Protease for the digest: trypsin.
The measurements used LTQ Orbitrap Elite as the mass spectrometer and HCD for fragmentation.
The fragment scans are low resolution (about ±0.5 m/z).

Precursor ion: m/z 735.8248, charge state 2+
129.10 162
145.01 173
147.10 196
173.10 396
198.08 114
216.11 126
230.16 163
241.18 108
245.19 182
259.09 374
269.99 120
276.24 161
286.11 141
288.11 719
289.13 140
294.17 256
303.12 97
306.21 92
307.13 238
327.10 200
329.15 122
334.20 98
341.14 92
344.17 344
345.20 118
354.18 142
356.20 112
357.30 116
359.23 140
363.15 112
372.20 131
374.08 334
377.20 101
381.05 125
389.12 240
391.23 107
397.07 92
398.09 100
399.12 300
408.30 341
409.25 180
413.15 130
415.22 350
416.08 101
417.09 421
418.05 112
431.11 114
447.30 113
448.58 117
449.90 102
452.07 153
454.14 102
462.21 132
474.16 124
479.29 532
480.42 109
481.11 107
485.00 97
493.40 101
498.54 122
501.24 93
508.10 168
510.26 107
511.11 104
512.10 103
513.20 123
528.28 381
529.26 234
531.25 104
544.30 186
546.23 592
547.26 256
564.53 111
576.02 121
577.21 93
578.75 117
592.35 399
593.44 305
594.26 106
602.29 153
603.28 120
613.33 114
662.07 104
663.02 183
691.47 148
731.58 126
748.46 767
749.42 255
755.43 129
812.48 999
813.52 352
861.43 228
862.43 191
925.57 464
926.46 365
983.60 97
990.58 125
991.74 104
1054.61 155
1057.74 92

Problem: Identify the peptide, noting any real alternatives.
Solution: DGDEEIGYIANM(+15.99)K - 0.99

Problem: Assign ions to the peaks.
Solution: y1 147.10, y2 294.17, y3 408.30, y4 479.29, y5 592.35, y6 755.43, y7 812.48, y8 925.57, y9 1054.61, b2 173.10, b3 288.11, b4 417.09, b5 546.23, y3-NH3 391.23, y4-NH3 462.21, b4-H2O 399.12, a2 145.01, b4+i 418.05, y4+i 480.42, b5+i 547.26, y7+i 813.52